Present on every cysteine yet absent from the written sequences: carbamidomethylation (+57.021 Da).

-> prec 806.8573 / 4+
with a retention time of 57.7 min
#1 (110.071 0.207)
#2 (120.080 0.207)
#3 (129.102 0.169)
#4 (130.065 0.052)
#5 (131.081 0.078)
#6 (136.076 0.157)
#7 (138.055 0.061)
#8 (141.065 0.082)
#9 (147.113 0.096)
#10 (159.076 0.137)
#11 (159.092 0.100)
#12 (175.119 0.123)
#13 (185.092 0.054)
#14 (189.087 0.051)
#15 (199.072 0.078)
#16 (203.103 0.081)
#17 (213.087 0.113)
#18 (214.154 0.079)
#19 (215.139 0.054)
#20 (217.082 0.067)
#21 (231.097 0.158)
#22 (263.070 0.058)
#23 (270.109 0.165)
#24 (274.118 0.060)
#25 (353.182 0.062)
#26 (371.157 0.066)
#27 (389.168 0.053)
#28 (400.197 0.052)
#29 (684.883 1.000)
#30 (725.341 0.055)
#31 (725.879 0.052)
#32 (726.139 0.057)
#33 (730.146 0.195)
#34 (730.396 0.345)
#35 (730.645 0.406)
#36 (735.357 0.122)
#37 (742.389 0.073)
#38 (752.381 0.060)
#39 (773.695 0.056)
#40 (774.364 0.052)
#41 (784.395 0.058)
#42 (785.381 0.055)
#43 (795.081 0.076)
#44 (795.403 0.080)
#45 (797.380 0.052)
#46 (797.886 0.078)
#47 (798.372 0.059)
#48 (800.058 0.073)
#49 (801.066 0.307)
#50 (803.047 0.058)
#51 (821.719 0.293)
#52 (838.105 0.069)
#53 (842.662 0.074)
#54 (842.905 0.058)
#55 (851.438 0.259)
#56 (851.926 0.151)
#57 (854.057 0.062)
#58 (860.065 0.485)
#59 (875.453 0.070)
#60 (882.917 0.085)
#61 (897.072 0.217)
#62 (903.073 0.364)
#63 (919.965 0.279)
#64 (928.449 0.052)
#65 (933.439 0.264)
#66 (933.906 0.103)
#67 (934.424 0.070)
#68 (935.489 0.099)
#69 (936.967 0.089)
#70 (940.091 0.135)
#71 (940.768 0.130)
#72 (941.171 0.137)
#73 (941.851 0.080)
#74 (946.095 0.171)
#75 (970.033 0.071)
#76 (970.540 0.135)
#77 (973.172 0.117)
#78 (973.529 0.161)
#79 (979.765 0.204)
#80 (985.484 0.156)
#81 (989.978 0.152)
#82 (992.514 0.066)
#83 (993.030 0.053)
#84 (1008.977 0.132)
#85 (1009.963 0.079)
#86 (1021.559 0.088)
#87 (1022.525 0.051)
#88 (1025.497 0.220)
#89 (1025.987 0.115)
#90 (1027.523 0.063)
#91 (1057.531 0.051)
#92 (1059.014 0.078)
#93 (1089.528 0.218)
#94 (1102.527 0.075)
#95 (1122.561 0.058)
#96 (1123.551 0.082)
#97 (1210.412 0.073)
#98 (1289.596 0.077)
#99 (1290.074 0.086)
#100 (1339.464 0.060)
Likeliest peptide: ASETEEN(deam)GSDSFMHSMDPQLERQVETIR
Probability correct: 90%
Mods: deamidation on N7
Chemical formula: C131H206N38O53S2
Calculated mass: 3223.4034 Da
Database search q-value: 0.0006
Measured neutral mass: 3223.400 Da
Residues the ladder does not order: A1-S2, G8-S9, S15-M16, P18-I27
Fragment annotation:
110.071 → immonium H
120.080 → immonium F
131.081 → a2
141.065 → b2-18
159.076 → b2
175.119 → y1
270.109 → b3-18
371.157 → b4-18
389.168 → b4
684.883 → y11(2+)
735.357 → y18(3+)
742.389 → y12(2+)
773.695 → y19(3+)
821.719 → y21(3+)
842.905 → y14-17(2+)
851.438 → y14(2+)
860.065 → y22(3+)
903.073 → y23(3+)
919.965 → y15(2+)
946.095 → y24(3+)
979.765 → y25(3+)
985.484 → y16(2+)
1059.014 → y17(2+)
1102.527 → y18(2+)
1289.596 → y22(2+)

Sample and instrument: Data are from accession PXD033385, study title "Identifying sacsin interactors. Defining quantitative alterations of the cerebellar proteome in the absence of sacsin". Organisms in this study: Homo sapiens and Mus musculus. Experimental condition: strain: C57BL/6; material: cerebellum; genotype: wild type; extract: whole tissue lysate (8 M urea); method: Orbitrap Exploris 480. Digestion of the proteins employed trypsin. Fragment ions were generated by HCD.